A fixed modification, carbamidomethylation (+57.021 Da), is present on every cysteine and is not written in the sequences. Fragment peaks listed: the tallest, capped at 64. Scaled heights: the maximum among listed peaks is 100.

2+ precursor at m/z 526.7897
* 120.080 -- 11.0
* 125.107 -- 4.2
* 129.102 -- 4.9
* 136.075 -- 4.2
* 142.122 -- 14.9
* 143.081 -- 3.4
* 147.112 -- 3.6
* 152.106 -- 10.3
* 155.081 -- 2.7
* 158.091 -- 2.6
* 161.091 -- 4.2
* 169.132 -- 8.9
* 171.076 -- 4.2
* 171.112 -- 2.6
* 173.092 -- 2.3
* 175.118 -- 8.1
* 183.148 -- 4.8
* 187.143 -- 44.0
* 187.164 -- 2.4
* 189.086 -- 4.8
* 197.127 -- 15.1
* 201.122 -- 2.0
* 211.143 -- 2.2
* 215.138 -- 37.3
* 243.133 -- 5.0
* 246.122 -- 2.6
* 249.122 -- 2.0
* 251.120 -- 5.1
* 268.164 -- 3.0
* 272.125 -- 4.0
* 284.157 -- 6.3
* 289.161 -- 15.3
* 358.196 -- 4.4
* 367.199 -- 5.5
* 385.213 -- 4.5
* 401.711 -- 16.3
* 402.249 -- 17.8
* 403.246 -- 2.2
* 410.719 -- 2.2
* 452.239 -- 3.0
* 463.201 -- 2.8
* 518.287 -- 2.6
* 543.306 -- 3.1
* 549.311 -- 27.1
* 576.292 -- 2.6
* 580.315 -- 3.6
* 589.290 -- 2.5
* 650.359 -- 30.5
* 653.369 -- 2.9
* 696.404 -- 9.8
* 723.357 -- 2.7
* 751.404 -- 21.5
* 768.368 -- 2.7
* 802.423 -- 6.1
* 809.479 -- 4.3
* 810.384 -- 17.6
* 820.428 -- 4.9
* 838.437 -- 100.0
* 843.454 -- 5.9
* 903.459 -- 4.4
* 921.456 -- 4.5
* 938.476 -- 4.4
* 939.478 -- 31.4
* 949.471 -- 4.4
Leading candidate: LTSTTFLGGR (prob. 0.99)
Chemical formula: C46H77N13O15 | Protein match: Protein ECT2 (ect-2, Q9U364)
Marked peaks:
* 120.080 -- 11.0 = immonium F
* 125.107 -- 4.2 = unassigned
* 129.102 -- 4.9 = unassigned
* 136.075 -- 4.2 = unassigned
* 142.122 -- 14.9 = unassigned
* 143.081 -- 3.4 = unassigned
* 147.112 -- 3.6 = unassigned
* 152.106 -- 10.3 = unassigned
* 155.081 -- 2.7 = unassigned
* 158.091 -- 2.6 = y1-NH3
* 161.091 -- 4.2 = internal TS-CO
* 169.132 -- 8.9 = unassigned
* 171.076 -- 4.2 = internal TS-H2O
* 171.112 -- 2.6 = internal LG
* 173.092 -- 2.3 = unassigned
* 175.118 -- 8.1 = y1
* 183.148 -- 4.8 = unassigned
* 187.143 -- 44.0 = a2
* 187.164 -- 2.4 = unassigned
* 189.086 -- 4.8 = internal TS
* 197.127 -- 15.1 = b2-H2O
* 201.122 -- 2.0 = unassigned
* 211.143 -- 2.2 = unassigned
* 215.138 -- 37.3 = b2
* 243.133 -- 5.0 = unassigned
* 246.122 -- 2.6 = unassigned
* 249.122 -- 2.0 = internal TF
* 251.120 -- 5.1 = unassigned
* 268.164 -- 3.0 = unassigned
* 272.125 -- 4.0 = unassigned
* 284.157 -- 6.3 = b3-H2O
* 289.161 -- 15.3 = y3
* 358.196 -- 4.4 = unassigned
* 367.199 -- 5.5 = y7-H2O^2
* 385.213 -- 4.5 = unassigned
* 401.711 -- 16.3 = unassigned
* 402.249 -- 17.8 = y4
* 403.246 -- 2.2 = unassigned
* 410.719 -- 2.2 = y8-H2O^2
* 452.239 -- 3.0 = unassigned
* 463.201 -- 2.8 = unassigned
* 518.287 -- 2.6 = unassigned
* 543.306 -- 3.1 = unassigned
* 549.311 -- 27.1 = y5
* 576.292 -- 2.6 = unassigned
* 580.315 -- 3.6 = unassigned
* 589.290 -- 2.5 = unassigned
* 650.359 -- 30.5 = y6
* 653.369 -- 2.9 = unassigned
* 696.404 -- 9.8 = unassigned
* 723.357 -- 2.7 = unassigned
* 751.404 -- 21.5 = y7
* 768.368 -- 2.7 = unassigned
* 802.423 -- 6.1 = unassigned
* 809.479 -- 4.3 = unassigned
* 810.384 -- 17.6 = unassigned
* 820.428 -- 4.9 = y8-H2O
* 838.437 -- 100.0 = y8
* 843.454 -- 5.9 = unassigned
* 903.459 -- 4.4 = unassigned
* 921.456 -- 4.5 = unassigned
* 938.476 -- 4.4 = unassigned
* 939.478 -- 31.4 = y9
* 949.471 -- 4.4 = unassigned

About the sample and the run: This sample is of Caenorhabditis elegans origin. Enzyme used for proteolysis: trypsin. Tandem mass spectra were obtained on Orbitrap Exploris 480 by means of HCD fragmentation.